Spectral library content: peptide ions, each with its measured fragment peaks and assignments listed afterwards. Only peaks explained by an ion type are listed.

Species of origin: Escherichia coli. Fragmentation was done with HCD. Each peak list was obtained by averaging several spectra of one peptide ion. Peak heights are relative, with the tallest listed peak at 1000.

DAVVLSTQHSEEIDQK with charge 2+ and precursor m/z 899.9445
(129.101;314) (y1-H2O)
(130.084;104) (y1-NH3)
(147.112;153) (y1)
(187.070;285) (b2)
(258.144;309) (a3)
(275.170;196) (y2)
(286.136;1000) (b3)
(385.205;464) (b4)
(848.391;196) (y7)
(985.450;252) (y8)
(1214.554;236) (y10)
(1414.655;472) (y12)
(1513.750;229) (y13)
Certainty: 99%

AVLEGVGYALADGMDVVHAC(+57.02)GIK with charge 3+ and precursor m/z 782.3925
(102.055;131) (E immonium)
(110.071;443) (H immonium)
(129.102;523) (y1-H2O)
(130.086;209) (y1-NH3)
(136.076;643) (Y immonium)
(143.118;1000) (a2)
(147.113;389) (y1)
(171.113;970) (b2)
(193.097;295) (internal GY-CO)
(215.139;311) (internal LE-CO)
(221.092;456) (internal GY)
(235.107;144) (internal YA)
(243.134;403) (internal LE)
(284.197;220) (b3)
(292.129;599) (internal GYA)
(357.177;132) (internal LADG)
(477.250;229) (y4)
(548.286;348) (y5)
(685.345;615) (y6)
(784.416;284) (y7)
(883.484;151) (y8)
(998.511;172) (y9)
(1186.575;213) (y11)
(1301.601;235) (y12)
(1372.640;231) (y13)
Certainty: 99%

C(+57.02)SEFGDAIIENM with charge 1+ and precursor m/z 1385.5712
(120.081;284) (F immonium)
(133.043;402) (a1)
(185.128;177) (internal AI)
(248.069;301) (b2)
(264.101;393) (y2)
(320.125;175) (internal FGD)
(346.143;114) (internal SEF-H2O)
(364.151;124) (internal SEF)
(377.112;854) (b3)
(391.161;352) (internal FGDA)
(524.179;360) (b4)
(678.217;326) (b6-H2O)
(696.223;305) (b6)
(739.268;132) (a7)
(749.258;714) (b7-H2O)
(767.264;1000) (b7)
(852.350;181) (a8)
(862.332;297) (b8-H2O)
(880.344;576) (b8)
Certainty: 99%